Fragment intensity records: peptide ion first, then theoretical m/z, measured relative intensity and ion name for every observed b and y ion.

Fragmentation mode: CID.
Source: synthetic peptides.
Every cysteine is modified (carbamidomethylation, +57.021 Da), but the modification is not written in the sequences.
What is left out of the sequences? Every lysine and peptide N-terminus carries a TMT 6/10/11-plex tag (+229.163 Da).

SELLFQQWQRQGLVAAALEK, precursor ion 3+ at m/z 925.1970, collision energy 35
376.276 71 y1
446.245 14 b2
505.318 29 y2
559.329 29 b3
618.402 57 y3
672.413 43 b4
689.440 43 y4
692.927 14 y11++
756.957 14 y12++
760.477 57 y5
773.422 14 b10++
819.481 57 b5
831.514 86 y6
837.452 29 b11++
849.996 43 y13++
865.962 100 b12++
914.026 57 y14++
930.582 14 y7
947.540 29 b6
972.039 86 b14++
978.055 29 y15++
1007.557 71 b15++
1043.076 71 b16++
1043.666 57 y8
1051.589 43 y16++
1075.599 29 b7
1078.594 100 b17++
1100.688 29 y9
1108.131 43 y17++
1135.136 71 b18++
1164.673 43 y18++
1199.658 71 b19++
1228.746 29 y10
1229.194 29 y19++

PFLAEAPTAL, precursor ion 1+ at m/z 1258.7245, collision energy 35
474.291 17 b2
587.375 30 b3
658.413 31 b4
787.455 80 b5
858.492 100 b6
955.545 2 b7
1056.593 6 b8
1127.630 9 b9

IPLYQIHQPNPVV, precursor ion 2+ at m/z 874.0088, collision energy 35
314.207 9 y3
343.254 17 b1
428.250 2 y4
525.303 26 y5
547.832 7 b7++
553.391 3 b3
597.817 4 y10++
611.861 44 b8++
653.362 5 y6
660.387 4 b9++
702.885 8 y12++
716.454 9 b4
717.409 49 b10++
765.935 77 b11++
790.421 14 y7
815.469 78 b12++
844.513 16 b5
903.505 2 y8
957.597 29 b6
1031.563 2 y9
1094.656 31 b7
1194.627 8 y10
1222.715 100 b8
1404.763 47 y12
1433.810 5 b10

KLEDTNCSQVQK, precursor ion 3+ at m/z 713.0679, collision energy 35
294.218 2 b1++
302.205 6 y3++
350.760 2 b2++
376.276 37 y1
415.281 16 b3++
472.794 100 b4++
489.766 3 y6++
504.334 77 y2
523.318 10 b5++
546.787 4 y7++
580.340 31 b6++
587.428 6 b1
597.311 2 y8++
603.403 53 y3
654.824 4 y9++
660.355 43 b7++
731.461 12 y4
767.900 94 b9++
817.435 80 b10++
818.493 34 y5
829.555 5 b3
881.464 31 b11++
944.582 12 b4
978.524 10 y6
1045.629 3 b5
1092.567 3 y7
1159.672 9 b6
1193.615 24 y8
1308.641 3 y9
1319.703 1 b7
1406.735 2 b8
1534.794 1 b9
1633.862 1 b10

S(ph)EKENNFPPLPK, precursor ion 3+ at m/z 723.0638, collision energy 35
376.276 10 y1
390.763 46 y5++
397.169 2 b1
442.238 3 b3++
464.297 2 y6++
473.328 49 y2
506.759 5 b4++
526.211 2 b2
563.781 6 b5++
586.413 9 y3
620.802 16 b6++
642.861 2 y9++
683.465 31 y4
694.337 100 b7++
742.863 8 b8++
780.518 86 y5
791.389 2 b9++
821.490 7 y10++
847.931 6 b10++
883.469 1 b3
886.011 7 y11++
896.458 1 b11++
927.586 7 y6
1012.512 1 b4
1041.629 3 y7
1155.672 2 y8
1240.598 1 b6
1284.715 1 y9
1387.666 7 b7

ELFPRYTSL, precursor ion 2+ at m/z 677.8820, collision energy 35
219.134 3 y2
359.213 37 b1
436.763 40 b5++
472.297 40 b2
483.245 7 y4
518.295 7 b6++
568.819 13 b7++
612.335 33 b8++
619.365 100 b3
639.346 3 y5
716.418 3 b4
736.399 47 y6
883.467 47 y7
996.551 67 y8

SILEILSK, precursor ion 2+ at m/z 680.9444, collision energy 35
317.202 38 b1
376.276 42 y1
430.286 57 b2
463.308 87 y2
543.370 53 b3
576.392 100 y3
689.476 64 y4
785.497 85 b5
818.518 73 y5
898.581 60 b6
931.603 81 y6
985.613 29 b7
1044.687 29 y7